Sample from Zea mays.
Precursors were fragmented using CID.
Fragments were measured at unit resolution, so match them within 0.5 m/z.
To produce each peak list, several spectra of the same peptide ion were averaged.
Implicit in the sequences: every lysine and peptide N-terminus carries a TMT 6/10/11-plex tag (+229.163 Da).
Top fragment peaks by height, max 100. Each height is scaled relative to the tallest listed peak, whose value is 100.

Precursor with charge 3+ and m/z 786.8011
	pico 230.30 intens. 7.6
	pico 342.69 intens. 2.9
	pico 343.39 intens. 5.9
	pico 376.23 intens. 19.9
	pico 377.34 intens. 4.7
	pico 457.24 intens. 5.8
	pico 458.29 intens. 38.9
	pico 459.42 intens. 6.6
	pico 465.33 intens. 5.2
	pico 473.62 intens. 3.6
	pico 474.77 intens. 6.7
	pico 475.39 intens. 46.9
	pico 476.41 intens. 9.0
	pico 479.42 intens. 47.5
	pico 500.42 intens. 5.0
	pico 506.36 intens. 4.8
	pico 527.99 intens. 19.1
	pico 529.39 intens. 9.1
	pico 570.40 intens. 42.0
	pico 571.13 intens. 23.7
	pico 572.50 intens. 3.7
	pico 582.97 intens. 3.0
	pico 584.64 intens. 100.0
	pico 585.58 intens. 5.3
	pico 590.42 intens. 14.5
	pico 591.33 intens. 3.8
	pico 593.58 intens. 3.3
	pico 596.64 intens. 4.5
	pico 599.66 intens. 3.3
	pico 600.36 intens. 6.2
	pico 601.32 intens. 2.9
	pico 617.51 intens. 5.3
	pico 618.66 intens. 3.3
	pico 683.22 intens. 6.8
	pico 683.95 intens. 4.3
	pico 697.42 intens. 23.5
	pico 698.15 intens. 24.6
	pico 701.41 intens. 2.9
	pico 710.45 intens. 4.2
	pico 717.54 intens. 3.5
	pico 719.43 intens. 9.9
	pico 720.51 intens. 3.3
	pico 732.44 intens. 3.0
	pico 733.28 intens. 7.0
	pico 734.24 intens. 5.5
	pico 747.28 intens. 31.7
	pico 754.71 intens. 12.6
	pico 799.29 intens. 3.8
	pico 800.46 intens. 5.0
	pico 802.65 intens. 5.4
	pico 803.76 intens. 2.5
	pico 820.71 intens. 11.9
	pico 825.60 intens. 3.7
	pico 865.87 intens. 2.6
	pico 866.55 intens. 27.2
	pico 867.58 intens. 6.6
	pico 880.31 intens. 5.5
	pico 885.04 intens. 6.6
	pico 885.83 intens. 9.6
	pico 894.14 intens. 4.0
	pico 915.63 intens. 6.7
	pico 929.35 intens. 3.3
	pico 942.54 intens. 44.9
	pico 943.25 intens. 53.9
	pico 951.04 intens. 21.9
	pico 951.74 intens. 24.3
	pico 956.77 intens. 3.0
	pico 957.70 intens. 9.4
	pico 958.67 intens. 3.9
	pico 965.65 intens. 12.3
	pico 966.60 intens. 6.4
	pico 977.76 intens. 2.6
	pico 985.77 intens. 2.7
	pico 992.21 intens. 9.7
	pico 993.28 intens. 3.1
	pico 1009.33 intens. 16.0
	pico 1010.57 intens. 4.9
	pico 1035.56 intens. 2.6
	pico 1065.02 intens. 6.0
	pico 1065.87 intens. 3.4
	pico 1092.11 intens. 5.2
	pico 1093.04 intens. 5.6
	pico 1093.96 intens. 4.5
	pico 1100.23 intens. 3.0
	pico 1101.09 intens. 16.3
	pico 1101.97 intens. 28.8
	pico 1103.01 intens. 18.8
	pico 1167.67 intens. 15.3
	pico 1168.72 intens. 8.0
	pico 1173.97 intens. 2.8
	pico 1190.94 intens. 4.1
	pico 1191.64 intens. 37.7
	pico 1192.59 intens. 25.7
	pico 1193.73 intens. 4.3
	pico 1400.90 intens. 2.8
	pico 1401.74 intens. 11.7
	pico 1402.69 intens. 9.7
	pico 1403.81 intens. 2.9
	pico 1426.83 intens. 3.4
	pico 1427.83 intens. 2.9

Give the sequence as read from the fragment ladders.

The 3+ precursor at m/z 786.8011 corresponds to a neutral mass of 2357.381 Da.

y-ion series, C-terminus onward, starting at 19.018 (water plus a proton):
y1 376.23: +357.21 = K(+229.16)
y2 475.39: +99.16 = V
y3 590.42: +115.03 = D
y4 719.43: +129.01 = E
y5 866.55: +147.12 = F
y6 965.65: +99.10 = V
y8 1191.64: +225.99 = a mass that would fit E + P, or L/I + L/I
y10 1401.74: +210.10 = a mass that would fit L/I + P
Step from the final y ion to the whole peptide (MH+): 956.65 = a stretch of undetermined residues

b series, N-terminal end first, starting from the mass of a proton (1.007):
b1 343.39: +342.38 = L/I with the terminal +229.16
b2 458.29: +114.90 = D
b3 529.39: +71.10 = A
b4 600.36: +70.97 = A
b5 957.70: +357.34 = K(+229.16)
b7 1167.67: +209.97 = a mass that would fit L/I + P

The steps fix LDAAK<gap 209.97><gap 225.99>VFEDVK, where a mass stands for residues that they leave open. L = Leu or Ile.

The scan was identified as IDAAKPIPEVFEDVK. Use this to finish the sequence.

The gap of 209.97 is PI, calculated 210.137.
The gap of 225.99 is PE, calculated 226.095.
Peptide mass: 2357.381 Da (calculated).

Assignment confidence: confident, 99%
Peak annotations:
- 376.23: y1
- 475.39: y2
- 590.42: y3
- 719.43: y4
- 866.55: y5
- 965.65: y6
- 1191.64: y8
- 1401.74: y10
- 915.63: y12²⁺
- 951.04: y13²⁺
- 343.39: b1
- 458.29: b2
- 529.39: b3
- 600.36: b4
- 957.70: b5
- 479.42: b5²⁺
- 527.99: b6²⁺
- 1167.67: b7
- 584.64: b7²⁺
- 697.42: b9²⁺
- 747.28: b10²⁺
- 820.71: b11²⁺
- 885.04: b12²⁺
- 942.54: b13²⁺
- 992.21: b14²⁺
- 377.34: y1 13C
- 459.42: b2 13C
- 476.41: y2 13C
- 591.33: y3 13C
- 601.32: b4 13C
- 720.51: y4 13C
- 867.58: y5 13C
- 958.67: b5 13C
- 966.60: y6 13C
- 1168.72: b7 13C
- 1192.59: y8 13C
- 1402.69: y10 13C